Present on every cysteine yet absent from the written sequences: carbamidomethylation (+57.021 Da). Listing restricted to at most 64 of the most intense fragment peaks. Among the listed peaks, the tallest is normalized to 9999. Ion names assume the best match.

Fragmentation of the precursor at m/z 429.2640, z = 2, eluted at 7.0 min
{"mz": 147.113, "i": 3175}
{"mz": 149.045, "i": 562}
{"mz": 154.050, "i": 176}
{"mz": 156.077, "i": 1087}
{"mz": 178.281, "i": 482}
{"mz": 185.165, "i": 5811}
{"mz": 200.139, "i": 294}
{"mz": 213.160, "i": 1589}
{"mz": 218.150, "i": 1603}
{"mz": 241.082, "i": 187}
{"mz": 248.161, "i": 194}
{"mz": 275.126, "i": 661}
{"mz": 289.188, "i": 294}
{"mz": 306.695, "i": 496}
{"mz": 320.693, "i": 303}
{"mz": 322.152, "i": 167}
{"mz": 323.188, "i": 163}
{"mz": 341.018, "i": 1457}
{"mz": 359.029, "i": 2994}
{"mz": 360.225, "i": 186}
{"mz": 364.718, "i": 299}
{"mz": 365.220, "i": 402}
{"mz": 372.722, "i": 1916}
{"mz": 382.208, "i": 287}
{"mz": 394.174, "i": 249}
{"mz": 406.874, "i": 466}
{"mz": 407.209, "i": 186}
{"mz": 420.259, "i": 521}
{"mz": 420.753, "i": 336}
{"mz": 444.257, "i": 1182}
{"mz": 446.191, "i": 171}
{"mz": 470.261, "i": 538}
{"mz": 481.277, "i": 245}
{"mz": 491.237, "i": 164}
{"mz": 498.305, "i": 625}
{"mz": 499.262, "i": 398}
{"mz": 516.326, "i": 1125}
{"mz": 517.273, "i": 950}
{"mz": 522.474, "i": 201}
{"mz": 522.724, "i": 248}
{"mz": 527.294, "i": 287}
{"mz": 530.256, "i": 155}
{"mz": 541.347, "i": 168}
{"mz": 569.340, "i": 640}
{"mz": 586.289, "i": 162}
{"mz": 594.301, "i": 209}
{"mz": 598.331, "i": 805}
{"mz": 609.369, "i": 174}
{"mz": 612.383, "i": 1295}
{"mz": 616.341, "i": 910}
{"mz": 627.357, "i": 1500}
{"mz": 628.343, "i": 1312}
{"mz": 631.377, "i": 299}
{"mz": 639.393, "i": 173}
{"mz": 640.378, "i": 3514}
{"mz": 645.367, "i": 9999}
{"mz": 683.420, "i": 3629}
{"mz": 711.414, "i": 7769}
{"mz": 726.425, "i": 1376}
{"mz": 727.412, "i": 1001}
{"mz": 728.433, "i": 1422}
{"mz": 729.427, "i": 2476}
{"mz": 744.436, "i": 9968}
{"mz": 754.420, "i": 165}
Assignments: 147.113 is y1+ | 218.150 is y2+ | 289.188 is y3+ | 360.225 is y4+ | 516.326 is y5+ | 645.367 is y6+ | 323.188 is y6++ | 744.436 is y7+ | 372.722 is y7++ | 213.160 is b2+ | 498.305 is b4+ | 569.340 is b5+ | 640.378 is b6+ | 320.693 is b6++ | 711.414 is b7+ | 200.139 is y2-H2O+ | 627.357 is y6-H2O+ | 628.343 is y6-NH3+ | 726.425 is y7-H2O+ | 727.412 is y7-NH3+ | 481.277 is b4-NH3+ | 185.165 is a2+ | 541.347 is a5+ | 612.383 is a6+ | 683.420 is a7+ | 420.259 is p-H2O++ | 420.753 is p-NH3++
Interpretation: IVERAAAK 99%
Chemical formula: C37H68N12O11
Error: +0.5 ppm
Bond coverage: 7 of 7
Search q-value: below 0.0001
Neutral mass: 856.513 Da
Order not shown by the fragments: none

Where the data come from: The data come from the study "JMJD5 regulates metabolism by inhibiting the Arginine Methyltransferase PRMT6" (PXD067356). Species listed for the study: Homo sapiens and Mus musculus. Experimental condition: genotype: JMJD5 wild type. Proteins were proteolysed with trypsin. Setup: Orbitrap Fusion Lumos, HCD.